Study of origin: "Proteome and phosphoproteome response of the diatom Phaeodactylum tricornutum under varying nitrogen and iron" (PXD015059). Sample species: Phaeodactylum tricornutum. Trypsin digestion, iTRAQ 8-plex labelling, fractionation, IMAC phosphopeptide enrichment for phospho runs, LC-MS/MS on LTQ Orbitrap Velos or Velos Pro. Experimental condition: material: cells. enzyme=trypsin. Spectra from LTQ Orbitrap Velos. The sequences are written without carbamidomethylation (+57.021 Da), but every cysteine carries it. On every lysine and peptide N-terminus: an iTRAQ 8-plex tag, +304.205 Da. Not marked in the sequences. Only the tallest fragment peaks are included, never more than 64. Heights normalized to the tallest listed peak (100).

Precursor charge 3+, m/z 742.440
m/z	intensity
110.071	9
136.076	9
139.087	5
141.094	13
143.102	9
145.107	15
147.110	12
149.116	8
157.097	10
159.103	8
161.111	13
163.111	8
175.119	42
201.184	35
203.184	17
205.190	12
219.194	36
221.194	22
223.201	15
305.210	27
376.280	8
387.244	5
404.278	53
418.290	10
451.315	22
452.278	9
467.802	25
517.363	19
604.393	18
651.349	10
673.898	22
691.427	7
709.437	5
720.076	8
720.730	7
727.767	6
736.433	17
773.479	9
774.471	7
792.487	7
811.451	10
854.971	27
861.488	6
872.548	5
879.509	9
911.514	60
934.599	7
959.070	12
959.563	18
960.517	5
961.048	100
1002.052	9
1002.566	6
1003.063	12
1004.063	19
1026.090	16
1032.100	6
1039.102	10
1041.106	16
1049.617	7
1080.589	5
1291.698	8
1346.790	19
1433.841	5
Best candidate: VLSSTSPSLDKIVDR, probability 99%
Modified residues: only the fixed ones | Molecular formula: C83[13C]14H169N25[15N]2O31 | Calculated mass: 2224.2888 Da | Bond coverage: 9 of 14 | Organism: Phaeodactylum tricornutum | Order taken from the database: P7-L9, K11-D14
Peak annotations: [(175.119, "y1"), (305.210, "intact tag"), (376.280, "a1"), (404.278, "b1"), (467.802, "y5^2+"), (517.363, "b2"), (604.393, "b3"), (673.898, "y9^2+"), (691.427, "b4"), (736.433, "p-18^3+"), (774.471, "b5-18"), (792.487, "b5"), (811.451, "y12^2+"), (854.971, "y13^2+"), (861.488, "b6-18"), (879.509, "b6"), (911.514, "y14^2+"), (934.599, "y5"), (959.563, "b13-18^2+"), (1026.090, "b14^2+"), (1049.617, "y6"), (1291.698, "b10"), (1346.790, "y9"), (1433.841, "y10")]